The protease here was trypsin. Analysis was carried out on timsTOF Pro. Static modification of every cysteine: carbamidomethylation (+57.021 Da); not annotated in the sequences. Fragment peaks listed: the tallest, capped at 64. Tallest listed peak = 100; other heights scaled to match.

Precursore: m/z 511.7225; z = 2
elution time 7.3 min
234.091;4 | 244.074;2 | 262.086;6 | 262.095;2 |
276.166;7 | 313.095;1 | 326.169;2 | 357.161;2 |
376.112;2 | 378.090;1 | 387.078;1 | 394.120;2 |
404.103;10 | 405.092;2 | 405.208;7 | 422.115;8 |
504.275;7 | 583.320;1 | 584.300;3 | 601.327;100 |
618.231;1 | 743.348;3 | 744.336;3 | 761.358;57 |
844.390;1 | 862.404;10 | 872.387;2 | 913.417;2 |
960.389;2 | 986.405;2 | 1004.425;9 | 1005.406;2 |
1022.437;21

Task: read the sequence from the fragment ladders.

Given a precursor m/z of 511.7225 and a charge of 2+, the neutral mass equals 1021.430 Da.

From the C-terminus, the y series, with water plus one proton (19.018) as its origin:
y2 276.166: +257.148 = maybe E + K, or R + T; order not shown
y3 405.208: +129.042 = E
y4 504.275: +99.067 = V
y5 601.327: +97.052 = P
y6 761.358: +160.031 = C(+57.02)
y7 862.404: +101.046 = T
Going from the last y ion to the whole peptide (MH+): 160.03 = C(+57.02)

b series | from N-terminus | start H+ (1.007):
b2 262.086: +261.079 = maybe C(+57.02) + T, or M(+15.99) + N; order not shown
b3 422.115: +160.029 = C(+57.02)
b5 618.231: +196.116 = maybe P + V; order not shown
Last b ion to whole peptide (MH+, less water): 386.20 = an unread stretch

Together the steps give CTCPVE{257.148}, with each open stretch written as its mass.

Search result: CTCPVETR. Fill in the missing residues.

257.148 = TR (calculated 257.149)
Total: 1021.432 Da calculated, 1021.430 Da from the precursor.

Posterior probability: 99%
Fragment matches: a2 (234.091); b2-H2O (244.074); b2 (262.086); y2 (276.166); internal PVE (326.169); a3 (394.120); b3-H2O (404.103); y3 (405.208); b3 (422.115); y4 (504.275); y5-H2O (583.320); y5-NH3 (584.300); y5 (601.327); b5 (618.231); y6-H2O (743.348); y6-NH3 (744.336); y6 (761.358); y7-H2O (844.390); y7 (862.404); p (1022.437)